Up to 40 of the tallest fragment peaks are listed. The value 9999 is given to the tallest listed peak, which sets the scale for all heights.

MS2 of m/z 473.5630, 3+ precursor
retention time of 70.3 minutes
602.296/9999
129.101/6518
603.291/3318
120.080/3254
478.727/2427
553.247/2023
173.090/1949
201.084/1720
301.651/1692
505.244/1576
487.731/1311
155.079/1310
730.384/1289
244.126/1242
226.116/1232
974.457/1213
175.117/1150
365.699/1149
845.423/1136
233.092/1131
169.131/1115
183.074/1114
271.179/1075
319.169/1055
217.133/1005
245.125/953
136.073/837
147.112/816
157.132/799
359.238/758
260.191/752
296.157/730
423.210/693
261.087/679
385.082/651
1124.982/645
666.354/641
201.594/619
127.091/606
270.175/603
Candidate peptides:
1. EALMEDKPWGSR 0.99
Mods: none; Theoretical neutral mass: 1417.6660 Da; Mass error: +0.8 ppm; Matched intensity: 56%; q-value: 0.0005; Neutral mass: 1417.667 Da; Stretches of unproven order: E1-A2, G10-S11
Ion assignments:
a2	173.090
y1	175.117
b2-18	183.074
b2	201.084
int ME-28	233.092
int DK	244.126
int ME	261.087
b3-18	296.157
y5^2	301.651
y3	319.169
y6^2	365.699
y7^2	423.210
y8-18^2	478.727
y8^2	487.731
y4	505.244
y9^2	553.247
y5	602.296
y6	730.384
y7	845.423
y8	974.457

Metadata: RNA-centric pull-down of plant proteins with RNA fragment baits; proteomic LC-MS/MS on an Orbitrap Exploris 480. Protease: trypsin. Data were collected with HCD fragmentation on Orbitrap Exploris 480.